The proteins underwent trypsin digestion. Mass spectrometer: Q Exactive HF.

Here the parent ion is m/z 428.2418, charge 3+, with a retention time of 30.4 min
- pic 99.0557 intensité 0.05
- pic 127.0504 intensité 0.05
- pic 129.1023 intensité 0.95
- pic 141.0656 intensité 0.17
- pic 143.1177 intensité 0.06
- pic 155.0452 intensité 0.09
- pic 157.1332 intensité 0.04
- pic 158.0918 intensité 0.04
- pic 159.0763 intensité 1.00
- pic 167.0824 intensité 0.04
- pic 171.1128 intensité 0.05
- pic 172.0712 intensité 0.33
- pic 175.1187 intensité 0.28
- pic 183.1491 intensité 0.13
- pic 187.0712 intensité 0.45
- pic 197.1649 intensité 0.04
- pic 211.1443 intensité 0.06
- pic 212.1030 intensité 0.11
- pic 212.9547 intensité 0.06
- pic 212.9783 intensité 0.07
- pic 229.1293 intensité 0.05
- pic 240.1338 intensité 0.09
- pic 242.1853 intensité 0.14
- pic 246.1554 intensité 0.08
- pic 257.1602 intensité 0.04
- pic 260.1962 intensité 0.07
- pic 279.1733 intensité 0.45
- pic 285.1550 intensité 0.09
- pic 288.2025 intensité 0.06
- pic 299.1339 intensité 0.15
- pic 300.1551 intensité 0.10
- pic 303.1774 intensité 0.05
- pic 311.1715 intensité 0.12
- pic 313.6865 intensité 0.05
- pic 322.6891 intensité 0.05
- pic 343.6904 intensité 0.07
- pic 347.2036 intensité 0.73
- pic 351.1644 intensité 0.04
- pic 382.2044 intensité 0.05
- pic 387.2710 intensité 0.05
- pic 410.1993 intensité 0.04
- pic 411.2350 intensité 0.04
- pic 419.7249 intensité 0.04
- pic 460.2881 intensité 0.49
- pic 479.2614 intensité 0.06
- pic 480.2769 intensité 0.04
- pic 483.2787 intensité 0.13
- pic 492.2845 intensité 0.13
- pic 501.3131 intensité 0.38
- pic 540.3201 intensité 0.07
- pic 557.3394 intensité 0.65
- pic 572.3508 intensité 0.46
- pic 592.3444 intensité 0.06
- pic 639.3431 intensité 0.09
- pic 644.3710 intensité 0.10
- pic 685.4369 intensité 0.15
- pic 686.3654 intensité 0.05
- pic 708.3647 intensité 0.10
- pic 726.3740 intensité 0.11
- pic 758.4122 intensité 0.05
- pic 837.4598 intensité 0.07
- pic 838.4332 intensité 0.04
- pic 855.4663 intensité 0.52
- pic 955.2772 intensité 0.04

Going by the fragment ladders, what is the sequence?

With a charge of 3+, the precursor at m/z 428.2418 amounts to 1281.704 Da as a neutral molecule.

Starting from water plus a proton (19.018), the y series reads from the C-terminus:
y1 175.1187: +156.1009 = R
y2 246.1554: +71.0367 = A
y3 347.2036: +101.0482 = T
y4 460.2881: +113.0845 = L/I
y5 557.3394: +97.0513 = P
y6 644.3710: +87.0316 = S
y7 758.4122: +114.0412 = N
y8 855.4663: +97.0541 = P
MH+ - last y ion: 427.24 = an unresolved gap

b ions: N-terminus first, starting mass one proton (1.007):
b? 187.0712: +186.0639 = maybe W, or A + D, or E + G; order not shown
b? 300.1551: +113.0839 = L/I
b? 639.3431: +339.1880 = an unresolved gap
b? 726.3740: +87.0309 = S

Across the two ladders, b 300.1551 to the complement of y 855.4663: 128.10 = K

Result: [186.0639 Da]LKPNSPLTAR, incomplete where a mass is shown. Leu and Ile weigh the same, so both are written L.

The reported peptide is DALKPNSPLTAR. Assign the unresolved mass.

The gap of 186.0639 is DA, calculated 186.064.
Its calculated mass is 1281.704 Da, and the precursor gives 1281.704.

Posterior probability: 0.99
Labelled peaks:
175.1187: y_1
246.1554: y_2
347.2036: y_3
460.2881: y_4
557.3394: y_5
279.1733: y_5^2
644.3710: y_6
322.6891: y_6^2
758.4122: y_7
855.4663: y_8
492.2845: y_9^2
187.0712: b_2
300.1551: b_3
639.3431: b_6
726.3740: b_7
158.0918: y_1-NH3
229.1293: y_2-NH3
313.6865: y_6-H2O^2
837.4598: y_8-H2O
838.4332: y_8-NH3
419.7249: y_8-NH3^2
483.2787: y_9-H2O^2
311.1715: b_6-H2O^2
708.3647: b_7-H2O
159.0763: a_2
183.1491: internal PL-CO
211.1443: internal PL
212.1030: internal PN
242.1853: internal LK
299.1339: internal PNS
Likely interfering peptide: GNLANVIR/2 at m/z 428.75, with b_2 172.0712, b_3 285.1550, y_2 288.2025, y_3 387.2710, y_4 501.3131, y_5 572.3508, y_6 685.4369